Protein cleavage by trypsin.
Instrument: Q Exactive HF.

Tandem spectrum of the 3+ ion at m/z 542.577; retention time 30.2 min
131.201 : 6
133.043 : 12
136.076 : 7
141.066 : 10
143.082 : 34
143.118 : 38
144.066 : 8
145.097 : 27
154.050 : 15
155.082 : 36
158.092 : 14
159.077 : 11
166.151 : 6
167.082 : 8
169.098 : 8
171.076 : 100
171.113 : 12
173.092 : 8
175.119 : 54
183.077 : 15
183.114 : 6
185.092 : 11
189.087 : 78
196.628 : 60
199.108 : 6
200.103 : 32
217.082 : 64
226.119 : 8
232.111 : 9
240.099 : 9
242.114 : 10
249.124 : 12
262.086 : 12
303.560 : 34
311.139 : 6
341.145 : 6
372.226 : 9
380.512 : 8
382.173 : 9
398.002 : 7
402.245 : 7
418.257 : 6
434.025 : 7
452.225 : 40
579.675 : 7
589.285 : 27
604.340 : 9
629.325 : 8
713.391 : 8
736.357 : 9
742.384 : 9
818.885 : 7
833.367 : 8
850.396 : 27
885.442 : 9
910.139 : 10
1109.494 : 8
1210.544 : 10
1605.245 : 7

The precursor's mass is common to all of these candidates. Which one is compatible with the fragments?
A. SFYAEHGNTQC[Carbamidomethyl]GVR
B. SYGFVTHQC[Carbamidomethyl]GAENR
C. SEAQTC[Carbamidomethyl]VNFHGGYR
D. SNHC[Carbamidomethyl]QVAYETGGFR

C

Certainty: 0.99
Annotated peaks: 133.04: C(cam) immonium; 136.08: Y immonium; 158.09: y1-NH3+; 175.12: y1+; 189.09: a2+; 217.08: b2+; 452.23: y4+; 589.29: y5+; 736.36: y6+; 833.37: y7-NH3+; 850.40: y7+; 1109.49: y9+; 1210.54: y10+